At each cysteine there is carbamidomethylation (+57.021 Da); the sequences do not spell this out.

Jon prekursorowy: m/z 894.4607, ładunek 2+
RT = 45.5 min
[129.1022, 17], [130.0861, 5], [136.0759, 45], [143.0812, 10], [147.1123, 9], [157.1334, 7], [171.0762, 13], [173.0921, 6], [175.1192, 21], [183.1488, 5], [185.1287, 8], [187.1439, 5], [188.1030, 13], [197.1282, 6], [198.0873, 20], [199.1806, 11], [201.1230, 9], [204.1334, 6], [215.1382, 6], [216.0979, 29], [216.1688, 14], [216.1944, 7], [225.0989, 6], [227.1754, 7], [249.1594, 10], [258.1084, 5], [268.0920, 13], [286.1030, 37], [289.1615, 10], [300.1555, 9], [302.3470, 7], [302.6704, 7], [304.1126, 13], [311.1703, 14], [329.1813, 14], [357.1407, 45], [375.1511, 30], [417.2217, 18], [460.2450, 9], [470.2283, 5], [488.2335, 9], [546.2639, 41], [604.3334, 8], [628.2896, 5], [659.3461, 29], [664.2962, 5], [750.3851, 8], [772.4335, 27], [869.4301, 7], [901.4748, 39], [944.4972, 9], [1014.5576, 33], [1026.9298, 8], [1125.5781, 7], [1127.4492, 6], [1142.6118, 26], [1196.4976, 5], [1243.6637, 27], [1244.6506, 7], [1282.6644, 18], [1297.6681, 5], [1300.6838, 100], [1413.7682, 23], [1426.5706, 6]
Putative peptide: DSTALGTQLELLEQNR, 99%
Elemental formula: C74H126N22O29
Precursor mass error: +0.4 ppm
Cleavages seen: 13 of 15
Taxon: Giardia duodenalis
Residues the ladder does not order: D1-T3
Matched peaks:
175.1192  y1
289.1615  y2
417.2217  y3
546.2639  y4
659.3461  y5
772.4335  y6
901.4748  y7
1014.5576  y8
1142.6118  y9
1243.6637  y10
1300.6838  y11
1413.7682  y12
304.1126  b3
375.1511  b4
488.2335  b5
1282.6644  y11-H2O
286.1030  b3-H2O
357.1407  b4-H2O
470.2283  b5-H2O
628.2896  b7-H2O
869.4301  b9-H2O
157.1334  int(AL-CO)
173.0921  int(TA)
185.1287  int(AL)
199.1806  int(LL-CO)
227.1754  int(LL)
258.1084  int(EQ)

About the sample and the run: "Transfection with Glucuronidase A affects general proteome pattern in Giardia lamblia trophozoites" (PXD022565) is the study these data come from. Biological source: Giardia duodenalis assemblage B. Sample conditions: strain: WBC6; material: trophozoites; genotype: wild type (untransfected); medium: modified TYI-S-33. Enzymatic digestion was performed using trypsin. The instrument was Q Exactive HF, and the fragmentation method was HCD.